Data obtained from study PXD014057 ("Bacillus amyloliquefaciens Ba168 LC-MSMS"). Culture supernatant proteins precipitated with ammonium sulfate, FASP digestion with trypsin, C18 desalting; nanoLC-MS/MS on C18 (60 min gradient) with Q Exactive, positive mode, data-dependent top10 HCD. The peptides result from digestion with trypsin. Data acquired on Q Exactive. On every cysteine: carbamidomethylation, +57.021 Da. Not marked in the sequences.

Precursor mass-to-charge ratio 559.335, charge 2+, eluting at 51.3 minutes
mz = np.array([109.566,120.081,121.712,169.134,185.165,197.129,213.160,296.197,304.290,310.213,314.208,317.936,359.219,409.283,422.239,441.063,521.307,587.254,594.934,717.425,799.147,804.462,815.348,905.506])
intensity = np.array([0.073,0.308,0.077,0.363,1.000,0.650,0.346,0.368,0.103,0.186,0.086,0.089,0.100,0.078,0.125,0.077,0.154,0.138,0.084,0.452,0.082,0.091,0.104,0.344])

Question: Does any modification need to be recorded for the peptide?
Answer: Negative.

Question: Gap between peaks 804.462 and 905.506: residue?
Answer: The residue matching the gap of 101.044 is threonine (T), residue mass 101.048.

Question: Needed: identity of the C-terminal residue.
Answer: K = lysine.

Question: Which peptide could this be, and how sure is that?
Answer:
#1 VITSPVVQFK 99%

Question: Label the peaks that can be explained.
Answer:
185.17,a_2
197.13,int. PV
717.43,y_6
296.20,b_3-H2O
169.13,int. PV-CO
213.16,b_2
905.51,y_8
120.08,Imm-F
521.31,y_4
422.24,y_3
359.22,y_6++
804.46,y_7
314.21,b_3

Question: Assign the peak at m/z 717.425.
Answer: The ion at m/z 717.425 is y_6, corresponding to the last 6 residues (PVVQFK), charge 1+.

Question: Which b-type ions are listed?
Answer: b2 and b3.